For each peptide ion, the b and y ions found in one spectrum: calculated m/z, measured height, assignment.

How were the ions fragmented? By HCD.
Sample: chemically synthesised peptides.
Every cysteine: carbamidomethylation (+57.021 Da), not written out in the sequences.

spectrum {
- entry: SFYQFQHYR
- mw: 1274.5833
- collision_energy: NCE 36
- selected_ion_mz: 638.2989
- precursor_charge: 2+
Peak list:
175.1190 | 28% <y1>
235.1077 | 43% <b2>
338.1823 | 31% <y2>
375.6877 | 4% <y5 2+>
398.1711 | 10% <b3>
439.7170 | 3% <y6 2+>
475.2412 | 38% <y3>
521.2487 | 7% <y7 2+>
526.2296 | 3% <b4>
603.2997 | 37% <y4>
673.2980 | 1% <b5>
750.3682 | 100% <y5>
801.3566 | 1% <b6>
878.4268 | 69% <y6>
1041.4901 | 66% <y7>
1188.5585 | 1% <y8>
}

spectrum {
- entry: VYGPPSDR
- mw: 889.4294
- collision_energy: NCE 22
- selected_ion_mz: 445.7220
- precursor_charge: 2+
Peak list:
175.1190 | 1% <y1>
263.1390 | 23% <b2>
286.1454 | 16% <y5 2+>
314.6561 | 9% <y6 2+>
320.1605 | 6% <b3>
396.1878 | 9% <y7 2+>
474.2307 | 8% <y4>
571.2834 | 11% <y5>
628.3049 | 100% <y6>
791.3682 | 12% <y7>
}

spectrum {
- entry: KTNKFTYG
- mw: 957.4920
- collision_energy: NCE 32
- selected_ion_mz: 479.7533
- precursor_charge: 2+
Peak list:
230.1499 | 7% <b2>
239.1026 | 100% <y2>
340.1503 | 12% <y3>
344.1928 | 32% <b3>
360.7056 | 7% <b6 2+>
442.2372 | 13% <b7 2+>
472.2878 | 23% <b4>
487.2187 | 5% <y4>
615.3137 | 18% <y5>
619.3562 | 15% <b5>
720.4039 | 33% <b6>
729.3566 | 32% <y6>
830.4043 | 47% <y7>
}

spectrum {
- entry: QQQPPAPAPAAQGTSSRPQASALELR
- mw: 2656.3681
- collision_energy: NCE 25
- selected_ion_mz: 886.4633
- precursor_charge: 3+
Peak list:
257.1244 | 15% <b2>
288.2030 | 2% <y2>
385.1830 | 23% <b3>
650.3256 | 2% <b6>
736.8944 | 2% <y14 2+>
800.9237 | 1% <y15 2+>
920.4872 | 18% <y18 2+>
956.0058 | 1% <y19 2+>
1004.5322 | 57% <y20 2+>
1040.0507 | 4% <y21 2+>
1088.5771 | 25% <y22 2+>
1137.1035 | 100% <y23 2+>
1201.1328 | 11% <y24 2+>
}

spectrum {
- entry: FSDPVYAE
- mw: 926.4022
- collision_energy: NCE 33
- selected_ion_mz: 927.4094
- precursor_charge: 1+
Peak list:
148.0604 | 14% <y1>
219.0975 | 17% <y2>
235.1077 | 65% <b2>
350.1347 | 88% <b3>
382.1609 | 52% <y3>
447.1874 | 89% <b4>
546.2559 | 100% <b5>
578.2820 | 62% <y5>
709.3192 | 43% <b6>
780.3410 | 22% <y7>
}

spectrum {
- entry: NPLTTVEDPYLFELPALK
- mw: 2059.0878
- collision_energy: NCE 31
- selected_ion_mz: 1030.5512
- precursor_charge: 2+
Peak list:
147.1128 | 6% <y1>
212.1030 | 36% <b2>
260.1969 | 12% <y2>
325.1870 | 62% <b3>
426.2347 | 23% <b4>
428.2867 | 100% <y4>
527.2824 | 7% <b5>
541.3708 | 29% <y5>
626.3508 | 8% <b6>
670.4134 | 9% <y6>
755.3934 | 3% <b7>
817.4818 | 16% <y7>
870.4203 | 7% <b8>
930.5659 | 8% <y8>
1190.6820 | 60% <y10>
1243.6205 | 4% <b11>
1305.7089 | 18% <y11>
1434.7515 | 26% <y12>
1533.8199 | 11% <y13>
1634.8676 | 17% <y14>
1735.9153 | 14% <y15>
}

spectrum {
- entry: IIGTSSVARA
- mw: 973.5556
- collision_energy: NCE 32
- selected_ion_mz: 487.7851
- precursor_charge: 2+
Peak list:
227.1754 | 9% <b2>
284.1969 | 2% <b3>
317.1932 | 2% <y3>
416.2616 | 2% <y4>
503.2936 | 5% <y5>
590.3256 | 11% <y6>
691.3734 | 7% <y7>
748.3948 | 100% <y8>
861.4789 | 12% <y9>
}

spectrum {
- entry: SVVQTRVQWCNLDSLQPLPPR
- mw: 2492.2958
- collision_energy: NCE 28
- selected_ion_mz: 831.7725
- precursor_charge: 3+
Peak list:
175.1190 | 9% <y1>
187.1077 | 15% <b2>
272.1717 | 5% <y2>
286.1761 | 5% <b3>
290.1843 | 9% <y5 2+>
369.2245 | 73% <y3>
482.3085 | 5% <y4>
515.2824 | 2% <b5>
579.3613 | 100% <y5>
622.8138 | 2% <b10 2+>
671.3835 | 5% <b6>
679.8353 | 5% <b11 2+>
707.4199 | 27% <y6>
736.3774 | 15% <b12 2+>
770.4519 | 7% <b7>
820.5040 | 5% <y7>
837.4069 | 5% <b14 2+>
893.9489 | 2% <b15 2+>
898.5105 | 31% <b8>
907.5359 | 15% <y8>
957.9781 | 2% <b16 2+>
1022.5629 | 33% <y9>
1040.5415 | 7% <y17 2+>
1084.5898 | 15% <b9>
1104.5708 | 15% <y18 2+>
1135.6470 | 9% <y10>
1154.1050 | 16% <y19 2+>
1244.6205 | 5% <b10>
1249.6899 | 5% <y11>
1358.6633 | 5% <b11>
}

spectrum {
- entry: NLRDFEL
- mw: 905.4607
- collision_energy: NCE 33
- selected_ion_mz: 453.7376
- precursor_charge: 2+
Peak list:
132.1019 | 37% <y1>
384.2354 | 7% <b3>
499.2623 | 100% <b4>
646.3307 | 42% <b5>
775.3734 | 38% <b6>
}